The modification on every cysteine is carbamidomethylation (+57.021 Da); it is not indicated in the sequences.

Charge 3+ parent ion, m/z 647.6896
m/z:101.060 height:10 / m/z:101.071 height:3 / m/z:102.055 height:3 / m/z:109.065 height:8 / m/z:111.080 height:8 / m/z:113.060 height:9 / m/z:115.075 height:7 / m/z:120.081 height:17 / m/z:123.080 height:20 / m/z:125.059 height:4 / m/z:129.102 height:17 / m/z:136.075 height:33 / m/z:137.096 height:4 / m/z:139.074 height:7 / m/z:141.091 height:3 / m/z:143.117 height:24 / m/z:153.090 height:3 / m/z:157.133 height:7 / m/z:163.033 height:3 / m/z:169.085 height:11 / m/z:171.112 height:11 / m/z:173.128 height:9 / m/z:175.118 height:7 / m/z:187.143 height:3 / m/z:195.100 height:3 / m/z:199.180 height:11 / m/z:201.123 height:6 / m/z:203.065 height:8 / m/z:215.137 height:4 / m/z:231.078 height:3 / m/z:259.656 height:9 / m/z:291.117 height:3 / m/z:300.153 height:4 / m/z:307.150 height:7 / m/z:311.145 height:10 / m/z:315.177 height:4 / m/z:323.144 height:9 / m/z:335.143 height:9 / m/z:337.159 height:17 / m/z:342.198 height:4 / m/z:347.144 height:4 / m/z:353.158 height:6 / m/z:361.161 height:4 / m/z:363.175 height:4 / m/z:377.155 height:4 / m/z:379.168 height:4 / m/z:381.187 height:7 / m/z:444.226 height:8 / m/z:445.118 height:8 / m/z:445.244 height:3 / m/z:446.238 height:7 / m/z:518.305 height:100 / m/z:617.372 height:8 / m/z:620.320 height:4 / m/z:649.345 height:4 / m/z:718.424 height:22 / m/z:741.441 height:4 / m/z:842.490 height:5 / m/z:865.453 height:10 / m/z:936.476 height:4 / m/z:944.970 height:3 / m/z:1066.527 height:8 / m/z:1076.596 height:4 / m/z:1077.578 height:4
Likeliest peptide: GLVEKLTTYAM[Oxidation]TVPFVR (confident)
Mods: oxidation on M11 | Monoisotopic mass: 1940.0441 Da | Mass error: +1.5 ppm | Share of listed intensity explained: 50% | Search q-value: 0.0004 | From protein: Trifunctional enzyme subunit alpha, mitochondrial (Hadha, Q8BMS1) | Organism: Mus musculus | Order taken from the database: G1-L2, V3-T7, P14-V16
Labelled peaks:
m/z:101.060 height:10 id:unassigned / m/z:101.071 height:3 id:unassigned / m/z:102.055 height:3 id:imm(E) / m/z:109.065 height:8 id:unassigned / m/z:111.080 height:8 id:unassigned / m/z:113.060 height:9 id:unassigned / m/z:115.075 height:7 id:unassigned / m/z:120.081 height:17 id:imm(F) / m/z:123.080 height:20 id:unassigned / m/z:125.059 height:4 id:unassigned / m/z:129.102 height:17 id:unassigned / m/z:136.075 height:33 id:imm(Y) / m/z:137.096 height:4 id:unassigned / m/z:139.074 height:7 id:unassigned / m/z:141.091 height:3 id:unassigned / m/z:143.117 height:24 id:a2 / m/z:153.090 height:3 id:unassigned / m/z:157.133 height:7 id:unassigned / m/z:163.033 height:3 id:unassigned / m/z:169.085 height:11 id:unassigned / m/z:171.112 height:11 id:b2 / m/z:173.128 height:9 id:int. TV-CO / m/z:175.118 height:7 id:y1 / m/z:187.143 height:3 id:int. LT-CO / m/z:195.100 height:3 id:unassigned / m/z:199.180 height:11 id:unassigned / m/z:201.123 height:6 id:int. TV / m/z:203.065 height:8 id:unassigned / m/z:215.137 height:4 id:int. LT / m/z:231.078 height:3 id:unassigned / m/z:259.656 height:9 id:y4²⁺ / m/z:291.117 height:3 id:unassigned / m/z:300.153 height:4 id:unassigned / m/z:307.150 height:7 id:unassigned / m/z:311.145 height:10 id:unassigned / m/z:315.177 height:4 id:unassigned / m/z:323.144 height:9 id:unassigned / m/z:335.143 height:9 id:unassigned / m/z:337.159 height:17 id:unassigned / m/z:342.198 height:4 id:int. LVE / m/z:347.144 height:4 id:unassigned / m/z:353.158 height:6 id:unassigned / m/z:361.161 height:4 id:unassigned / m/z:363.175 height:4 id:unassigned / m/z:377.155 height:4 id:unassigned / m/z:379.168 height:4 id:unassigned / m/z:381.187 height:7 id:unassigned / m/z:444.226 height:8 id:unassigned / m/z:445.118 height:8 id:unassigned / m/z:445.244 height:3 id:int. TVPF / m/z:446.238 height:7 id:unassigned / m/z:518.305 height:100 id:y4 / m/z:617.372 height:8 id:y5 / m/z:620.320 height:4 id:unassigned / m/z:649.345 height:4 id:unassigned / m/z:718.424 height:22 id:y6 / m/z:741.441 height:4 id:b7 / m/z:842.490 height:5 id:b8 / m/z:865.453 height:10 id:y7 / m/z:936.476 height:4 id:y8 / m/z:944.970 height:3 id:unassigned / m/z:1066.527 height:8 id:unassigned / m/z:1076.596 height:4 id:b10 / m/z:1077.578 height:4 id:unassigned

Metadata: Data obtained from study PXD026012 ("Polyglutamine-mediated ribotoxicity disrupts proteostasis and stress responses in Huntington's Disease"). Organisms in this study: Homo sapiens and Mus musculus. Experimental condition: method: HCD, Orbitrap MS/MS peak list (MaxQuant). The protein sample was treated with trypsin for digestion. The peak lists were processed by MaxQuant, which moves fragments of known charge to their 1+ m/z.